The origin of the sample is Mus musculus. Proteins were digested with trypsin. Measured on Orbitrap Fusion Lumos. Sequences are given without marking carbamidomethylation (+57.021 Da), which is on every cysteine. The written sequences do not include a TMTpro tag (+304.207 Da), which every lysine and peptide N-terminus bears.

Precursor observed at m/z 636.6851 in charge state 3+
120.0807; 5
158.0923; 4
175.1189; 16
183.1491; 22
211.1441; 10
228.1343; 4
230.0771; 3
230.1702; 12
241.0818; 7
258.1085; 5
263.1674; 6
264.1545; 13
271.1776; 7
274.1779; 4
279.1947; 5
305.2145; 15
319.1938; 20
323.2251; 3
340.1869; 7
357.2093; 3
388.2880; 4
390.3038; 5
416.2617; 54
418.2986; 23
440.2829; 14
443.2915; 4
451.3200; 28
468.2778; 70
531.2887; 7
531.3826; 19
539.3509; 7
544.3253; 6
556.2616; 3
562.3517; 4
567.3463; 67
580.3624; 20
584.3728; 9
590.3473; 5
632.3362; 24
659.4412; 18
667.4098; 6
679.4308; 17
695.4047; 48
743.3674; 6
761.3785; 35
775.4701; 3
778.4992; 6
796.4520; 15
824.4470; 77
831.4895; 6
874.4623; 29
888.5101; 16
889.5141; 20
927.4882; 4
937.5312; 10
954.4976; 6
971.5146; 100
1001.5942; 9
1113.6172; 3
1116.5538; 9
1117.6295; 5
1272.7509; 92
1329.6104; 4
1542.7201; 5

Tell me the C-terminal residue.
That is arginine (R).

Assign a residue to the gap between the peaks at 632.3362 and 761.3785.
Observed 129.0423, residue mass 129.0426, matched to glutamate (E).

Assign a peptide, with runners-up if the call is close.
YVQELPLETDGALR
Confidence in the match: 0.99

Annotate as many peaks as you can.
158.0923	y1-17
175.1189	y1
183.1491	int. LP-28
211.1441	int. LP
228.1343	int. VQ
258.1085	int. QE
271.1776	y2-17
305.2145	cleaved tag
340.1869	int. ELP
416.2617	y4
440.2829	a1
468.2778	b1
531.2887	y5
539.3509	a2
556.2616	int. PLETD
567.3463	b2
632.3362	y6
667.4098	a3
695.4047	b3
743.3674	y7-18
761.3785	y7
796.4520	a4
824.4470	b4
874.4623	y8
937.5312	b5
954.4976	y9-17
971.5146	y9